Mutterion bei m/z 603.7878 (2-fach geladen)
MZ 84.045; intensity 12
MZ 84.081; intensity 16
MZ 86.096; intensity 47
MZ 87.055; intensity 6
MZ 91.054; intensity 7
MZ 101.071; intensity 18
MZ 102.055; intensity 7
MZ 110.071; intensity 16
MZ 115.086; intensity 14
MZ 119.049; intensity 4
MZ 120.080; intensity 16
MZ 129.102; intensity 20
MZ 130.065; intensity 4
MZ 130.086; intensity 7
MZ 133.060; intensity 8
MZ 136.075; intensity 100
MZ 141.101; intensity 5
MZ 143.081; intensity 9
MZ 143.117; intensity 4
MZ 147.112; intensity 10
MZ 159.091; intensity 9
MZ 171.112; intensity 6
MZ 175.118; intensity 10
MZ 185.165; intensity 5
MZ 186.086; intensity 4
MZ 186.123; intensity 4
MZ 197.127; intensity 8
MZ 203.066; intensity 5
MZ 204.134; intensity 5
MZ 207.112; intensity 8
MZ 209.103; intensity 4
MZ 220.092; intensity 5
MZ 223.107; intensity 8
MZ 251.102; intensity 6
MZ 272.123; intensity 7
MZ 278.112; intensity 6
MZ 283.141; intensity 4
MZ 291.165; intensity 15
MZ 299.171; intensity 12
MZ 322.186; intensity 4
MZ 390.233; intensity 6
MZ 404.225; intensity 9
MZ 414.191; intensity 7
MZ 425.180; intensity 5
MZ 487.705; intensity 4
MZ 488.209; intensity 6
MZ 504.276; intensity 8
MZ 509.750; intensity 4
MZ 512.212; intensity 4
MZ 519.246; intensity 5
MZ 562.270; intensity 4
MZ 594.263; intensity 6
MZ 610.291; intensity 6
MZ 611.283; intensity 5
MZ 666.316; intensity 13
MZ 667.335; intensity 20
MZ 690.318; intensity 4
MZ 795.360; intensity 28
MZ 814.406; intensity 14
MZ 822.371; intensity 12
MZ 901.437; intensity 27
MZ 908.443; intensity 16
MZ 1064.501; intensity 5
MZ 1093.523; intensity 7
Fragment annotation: y1 +K (147.11), y2 +G (204.13), y3 +S (291.17), y4 +V (390.23), y5 +N (504.28), y6 +Y (667.34), y7 +F (814.41), y8 +S (901.44), y9 +Y (1064.50), b2 +AA (143.08), y1-H2O (129.10), y1-NH3 (130.09), y2-H2O (186.12), a2 (115.09), internal FYN (425.18), internal SFYN (512.21), immonium K-NH3 (84.08), immonium N (87.06), immonium F (120.08), immonium Y (136.08)
Best hit: AAYSFYNVSGK
Assignment confidence: very likely, 90%
Mods: none; Molecular formula: C56H79N13O17; Bond coverage: 9 of 10; From protein: Glycylpeptide N-tetradecanoyltransferase (MEDL_43, A0A8S3PP09); Position in protein: 476-486; Species: Mytilus edulis
Probable co-eluting peptide: LGQIEFDQTR/2 at m/z 603.81, with b2 (171.11), y1 (175.12), b3 (299.17), y3 (404.23), y4 (519.25), y5 (666.32), y6 (795.36), y7 (908.44), y9 (1093.52)

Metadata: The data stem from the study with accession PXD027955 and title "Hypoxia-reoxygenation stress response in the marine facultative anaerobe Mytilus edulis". Taxonomy: Mytilus edulis. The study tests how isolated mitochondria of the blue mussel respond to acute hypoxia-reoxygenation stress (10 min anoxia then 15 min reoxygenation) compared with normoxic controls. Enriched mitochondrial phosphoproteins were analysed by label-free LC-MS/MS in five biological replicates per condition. The proteins underwent trypsin digestion. Analysis was carried out on Q Exactive.